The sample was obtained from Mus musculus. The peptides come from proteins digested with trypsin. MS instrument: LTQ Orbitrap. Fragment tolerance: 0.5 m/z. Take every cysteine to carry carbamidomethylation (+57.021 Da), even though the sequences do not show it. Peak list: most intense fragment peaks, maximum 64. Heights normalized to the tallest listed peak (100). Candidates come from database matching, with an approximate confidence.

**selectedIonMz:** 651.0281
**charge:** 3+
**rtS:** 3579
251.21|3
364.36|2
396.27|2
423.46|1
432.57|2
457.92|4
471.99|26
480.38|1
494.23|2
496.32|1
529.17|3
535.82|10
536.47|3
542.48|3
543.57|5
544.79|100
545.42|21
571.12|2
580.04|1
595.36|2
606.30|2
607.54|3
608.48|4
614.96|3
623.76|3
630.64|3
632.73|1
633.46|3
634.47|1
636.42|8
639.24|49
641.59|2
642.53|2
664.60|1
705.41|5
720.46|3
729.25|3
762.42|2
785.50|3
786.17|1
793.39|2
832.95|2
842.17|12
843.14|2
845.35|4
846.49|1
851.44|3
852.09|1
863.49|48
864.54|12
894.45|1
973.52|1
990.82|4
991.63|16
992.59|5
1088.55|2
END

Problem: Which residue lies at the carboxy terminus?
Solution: Lysine (K)

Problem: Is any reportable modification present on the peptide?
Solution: Yes, the peptide bears a heavy SILAC label on K18.

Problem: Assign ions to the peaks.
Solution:
251.21 b2
471.99 b9-H2O²⁺
494.23 y4
535.82 y10-H2O²⁺
544.79 y10²⁺
608.48 b12²⁺
614.96 y12-H2O²⁺
623.76 y12²⁺
705.41 b6
720.46 b14-H2O²⁺
785.50 y15-H2O²⁺
793.39 y7
842.17 y16-H2O²⁺
863.49 b8
864.54 b8 iso1
991.63 y9
992.59 y9 iso1
1088.55 y10

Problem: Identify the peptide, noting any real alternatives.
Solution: LHIIEVGTPPTGNQPFPK[Label:13C(6)], 99%

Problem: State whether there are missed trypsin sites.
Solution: None were missed.